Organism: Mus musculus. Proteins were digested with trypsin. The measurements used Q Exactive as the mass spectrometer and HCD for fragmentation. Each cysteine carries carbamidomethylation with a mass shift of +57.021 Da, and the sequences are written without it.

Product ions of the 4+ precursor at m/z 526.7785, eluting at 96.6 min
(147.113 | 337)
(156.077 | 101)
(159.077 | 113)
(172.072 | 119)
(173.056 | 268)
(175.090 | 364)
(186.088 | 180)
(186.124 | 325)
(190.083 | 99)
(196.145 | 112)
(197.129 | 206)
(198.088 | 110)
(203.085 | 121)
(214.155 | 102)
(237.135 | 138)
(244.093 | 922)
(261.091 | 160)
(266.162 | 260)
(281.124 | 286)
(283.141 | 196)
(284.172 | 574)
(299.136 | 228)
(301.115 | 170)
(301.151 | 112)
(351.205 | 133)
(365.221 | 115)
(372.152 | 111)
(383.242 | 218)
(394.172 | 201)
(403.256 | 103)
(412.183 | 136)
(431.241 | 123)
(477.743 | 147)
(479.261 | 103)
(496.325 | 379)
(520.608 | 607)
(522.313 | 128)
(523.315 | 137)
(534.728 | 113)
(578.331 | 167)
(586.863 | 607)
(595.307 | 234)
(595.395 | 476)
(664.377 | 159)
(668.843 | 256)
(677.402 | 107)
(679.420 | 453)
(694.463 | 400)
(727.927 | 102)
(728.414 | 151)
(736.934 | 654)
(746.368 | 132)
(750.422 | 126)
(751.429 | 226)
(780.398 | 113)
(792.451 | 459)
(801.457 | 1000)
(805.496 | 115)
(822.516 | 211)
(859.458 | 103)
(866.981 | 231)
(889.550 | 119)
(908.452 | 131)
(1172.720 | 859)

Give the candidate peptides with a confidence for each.
GAGDAMEN(+0.98)GKPGPVQVVLVHK 99%

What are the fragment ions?
147.113 = y1+, 173.056 = internal-GD, 175.090 = internal-AM-CO, 186.088 = b3+, 186.124 = internal-GK, 197.129 = internal-PV, 203.085 = internal-AM, 237.135 = internal-VH, 244.093 = internal-AGD, 261.091 = internal-ME, 266.162 = y2-H2O+, 284.172 = y2+, 301.115 = b4+, 301.151 = internal-N(+0.98)GK, 351.205 = internal-PGPV, 372.152 = b5+, 383.242 = y3+, 403.256 = y7-NH3++, 479.261 = internal-PGPVQ, 496.325 = y4+, 534.728 = b12-H2O++, 578.331 = internal-PGPVQV, 586.863 = y11++, 595.395 = y5+, 679.420 = y13++, 694.463 = y6+, 736.934 = y14++, 792.451 = y15-H2O++, 801.457 = y15++, 805.496 = y7-NH3+, 822.516 = y7+, 866.981 = y16++, 1172.720 = y11+

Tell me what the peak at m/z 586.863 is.
What appears at m/z 586.863 is y11++, namely the last 11 residues (PGPVQVVLVHK), charge 2+.